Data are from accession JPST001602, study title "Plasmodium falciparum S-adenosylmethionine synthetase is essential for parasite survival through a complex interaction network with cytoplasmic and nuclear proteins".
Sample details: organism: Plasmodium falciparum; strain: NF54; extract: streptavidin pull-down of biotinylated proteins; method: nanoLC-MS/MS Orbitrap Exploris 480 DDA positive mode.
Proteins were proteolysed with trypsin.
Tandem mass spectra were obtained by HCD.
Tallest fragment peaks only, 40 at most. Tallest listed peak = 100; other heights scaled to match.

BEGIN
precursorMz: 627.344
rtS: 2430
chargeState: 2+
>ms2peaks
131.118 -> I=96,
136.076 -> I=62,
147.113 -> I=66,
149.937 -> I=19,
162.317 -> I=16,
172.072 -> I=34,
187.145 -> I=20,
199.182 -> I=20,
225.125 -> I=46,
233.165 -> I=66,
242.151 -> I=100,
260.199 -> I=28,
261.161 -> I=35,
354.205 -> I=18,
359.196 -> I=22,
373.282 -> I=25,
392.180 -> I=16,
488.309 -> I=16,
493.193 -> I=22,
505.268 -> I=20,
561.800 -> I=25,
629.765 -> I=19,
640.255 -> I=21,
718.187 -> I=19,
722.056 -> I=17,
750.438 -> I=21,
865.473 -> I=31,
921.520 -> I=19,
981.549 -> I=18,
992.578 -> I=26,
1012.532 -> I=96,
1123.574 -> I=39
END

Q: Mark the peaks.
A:
242.151 b2
1012.532 y8
147.113 y1
136.076 imm Y
225.125 b2-NH3
1123.574 y9-NH3
865.473 y7
260.199 y2
561.800 y9-H2O^2+
373.282 y3
493.193 int DVYD
750.438 y6
505.268 int YDLI
392.180 int YDL
488.309 y4

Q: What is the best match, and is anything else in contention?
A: IQFDVYDLIK [99%]